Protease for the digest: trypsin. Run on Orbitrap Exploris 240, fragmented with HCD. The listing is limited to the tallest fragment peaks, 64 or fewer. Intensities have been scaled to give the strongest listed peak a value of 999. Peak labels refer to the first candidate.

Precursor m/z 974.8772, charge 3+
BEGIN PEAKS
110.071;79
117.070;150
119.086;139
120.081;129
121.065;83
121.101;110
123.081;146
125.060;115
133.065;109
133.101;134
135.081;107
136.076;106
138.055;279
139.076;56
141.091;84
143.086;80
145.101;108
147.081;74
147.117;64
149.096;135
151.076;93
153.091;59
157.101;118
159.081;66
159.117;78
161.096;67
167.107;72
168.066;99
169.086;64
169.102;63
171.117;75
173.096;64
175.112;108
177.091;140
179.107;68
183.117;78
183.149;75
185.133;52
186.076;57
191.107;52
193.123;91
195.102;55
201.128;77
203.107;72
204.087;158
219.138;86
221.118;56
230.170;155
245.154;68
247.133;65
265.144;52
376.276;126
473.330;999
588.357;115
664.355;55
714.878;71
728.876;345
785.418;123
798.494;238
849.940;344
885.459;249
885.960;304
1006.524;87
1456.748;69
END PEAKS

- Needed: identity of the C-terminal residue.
  K, that is, lysine.

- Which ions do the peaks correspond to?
  120.081 (F immonium), 136.076 (Y immonium), 230.170 (tag ion), 376.276 (y1), 473.330 (y2), 588.357 (y3), 664.355 (b9²⁺), 728.876 (b10²⁺), 785.418 (b11²⁺), 798.494 (y5), 849.940 (b12²⁺), 885.459 (b13²⁺), 885.960 (b13²⁺ M+1), 1006.524 (b15²⁺), 1456.748 (b10)

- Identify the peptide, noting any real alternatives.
  [+229.1629]-IREYFGQFGEIEAIELPIDPK[+229.1629]
Conf.: 99%

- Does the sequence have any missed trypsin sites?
  Number missed: 1, directly after R2.